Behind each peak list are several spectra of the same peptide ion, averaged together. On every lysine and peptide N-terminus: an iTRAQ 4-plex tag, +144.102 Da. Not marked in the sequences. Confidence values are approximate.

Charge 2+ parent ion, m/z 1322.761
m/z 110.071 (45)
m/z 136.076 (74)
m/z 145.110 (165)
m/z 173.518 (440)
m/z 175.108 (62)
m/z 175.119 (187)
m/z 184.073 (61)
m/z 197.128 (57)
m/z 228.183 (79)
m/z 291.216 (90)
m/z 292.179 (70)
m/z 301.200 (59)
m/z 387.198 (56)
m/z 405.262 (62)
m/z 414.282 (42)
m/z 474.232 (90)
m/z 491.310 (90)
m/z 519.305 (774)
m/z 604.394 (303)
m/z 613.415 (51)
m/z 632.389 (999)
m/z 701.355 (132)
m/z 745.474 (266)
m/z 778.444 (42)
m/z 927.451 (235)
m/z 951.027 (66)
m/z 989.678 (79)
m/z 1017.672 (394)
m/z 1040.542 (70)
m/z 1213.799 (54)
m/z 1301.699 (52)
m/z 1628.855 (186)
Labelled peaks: y1+ at 175.119; y3+ at 387.198; y4+ at 474.232; y6+ at 701.355; y8+ at 927.451; y9+ at 1040.542; b1+ at 292.179; b2+ at 405.262; b3+ at 519.305; b4+ at 632.389; b5+ at 745.474; b6+ at 1017.672; b8+ at 1213.799; a3+ at 491.310; a4+ at 604.394; a6+ at 989.678; internal-PV at 197.128; internal-NLIK at 613.415; tag ion at 145.110
Rank 1: FLNLIKPVMFLLPEVQSPDR (prob. 0.99)
Chemical formula: C119[13C]6H202N28[15N]2O30S
Calculated monoisotopic mass: 2643.5066 Da
Intensity explained: 76%

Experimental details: In terms of species, the sample is from Plasmodium falciparum. Fragment ions were generated by HCD.